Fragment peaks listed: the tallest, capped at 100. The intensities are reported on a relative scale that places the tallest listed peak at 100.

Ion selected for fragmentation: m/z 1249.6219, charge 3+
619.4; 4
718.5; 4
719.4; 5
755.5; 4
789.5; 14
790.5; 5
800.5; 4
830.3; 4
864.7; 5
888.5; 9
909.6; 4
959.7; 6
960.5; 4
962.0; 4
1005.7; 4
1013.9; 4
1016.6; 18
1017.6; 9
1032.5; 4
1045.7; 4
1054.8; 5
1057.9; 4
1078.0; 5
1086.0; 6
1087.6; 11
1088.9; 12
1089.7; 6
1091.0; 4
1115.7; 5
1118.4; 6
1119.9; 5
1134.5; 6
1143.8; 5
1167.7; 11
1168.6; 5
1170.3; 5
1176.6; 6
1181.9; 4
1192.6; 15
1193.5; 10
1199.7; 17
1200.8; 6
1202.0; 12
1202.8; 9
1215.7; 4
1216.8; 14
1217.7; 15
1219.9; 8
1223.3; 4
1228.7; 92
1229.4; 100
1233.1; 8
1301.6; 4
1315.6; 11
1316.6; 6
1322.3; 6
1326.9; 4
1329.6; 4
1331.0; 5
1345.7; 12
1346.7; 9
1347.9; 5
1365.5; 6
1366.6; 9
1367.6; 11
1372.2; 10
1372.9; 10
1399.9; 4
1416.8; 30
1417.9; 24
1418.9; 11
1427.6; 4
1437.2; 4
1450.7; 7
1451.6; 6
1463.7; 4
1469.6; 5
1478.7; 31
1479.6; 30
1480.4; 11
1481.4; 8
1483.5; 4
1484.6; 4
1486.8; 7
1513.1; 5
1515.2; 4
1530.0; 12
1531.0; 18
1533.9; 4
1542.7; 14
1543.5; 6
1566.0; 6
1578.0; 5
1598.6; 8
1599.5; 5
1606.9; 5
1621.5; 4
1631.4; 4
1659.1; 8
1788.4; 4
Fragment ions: 619.4 (y5), 718.5 (y6 +V), 789.5 (y7 +A), 959.7 (y9 +AV), 1016.6 (y10 +G), 1087.6 (y11 +A), 1216.8 (y12 +E), 1345.7 (y13 +E), 1416.8 (y14 +A), 1530.0 (y15 +I), 1315.6 (y25(2+)), 1372.2 (y26(2+) +I), 1478.7 (y29(2+) +GGV), 1542.7 (y30(2+) +K), 1463.7 (b14), 1045.7 (b20(2+)), 1202.0 (b23(2+) +KIA), 1366.6 (b26(2+) +EEA), 1199.7 (y12-NH3), 888.5 (y8 or b9-H2O), 1192.6 (y23(2+) or b23-H2O(2+)), 790.5 (y7 iso1), 1017.6 (y10 iso1), 1200.8 (y12-NH3 iso1), 1417.9 (y14 iso1)
First choice: GMAEM[Oxidation]QKGGVIMDVINAEQAKIAEEAGAVAVMALER - 0.55; or GM[Oxidation]AEMQKGGVIMDVINAEQAKIAEEAGAVAVMALER - 0.40
The peaks do not settle the modification site.
Protein match: Pyridoxal 5'-phosphate synthase subunit PdxS (pdxS, P37527)
Protein's organism: Bacillus subtilis
Measured neutral mass: 3745.844 Da

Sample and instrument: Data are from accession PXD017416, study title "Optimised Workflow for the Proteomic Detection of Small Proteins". Organism(s): Bacillus subtilis subsp. subtilis str. 168. Experimental condition: strain: 168 trp+; material: cells (intracellular proteins); extract: Arg-C digest; method: LTQ Orbitrap Elite, CID. The fragments were produced by CID. Low-resolution MS/MS; allow 0.5 m/z on fragment masses.